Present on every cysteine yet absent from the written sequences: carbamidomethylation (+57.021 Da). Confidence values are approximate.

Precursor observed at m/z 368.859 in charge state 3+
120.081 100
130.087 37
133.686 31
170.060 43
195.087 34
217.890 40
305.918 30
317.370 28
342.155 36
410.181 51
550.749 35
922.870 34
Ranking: {"GHFPPFAGFK": "60%", "something unlisted": "40%"}
What each peak is: 120.081 is F immonium, 130.087 is y1-NH3+, 342.155 is b3+, 195.087 is b2+

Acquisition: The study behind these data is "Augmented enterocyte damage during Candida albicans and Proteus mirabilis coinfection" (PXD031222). Organisms in this study: Candida albicans and Proteus mirabilis HI4320. Sample conditions: strain: HI4320; medium: KBM cell culture medium; treatment: none (unconditioned medium); time: 5 h. Proteins were cut into peptides with trypsin. These spectra were measured on Q Exactive HF.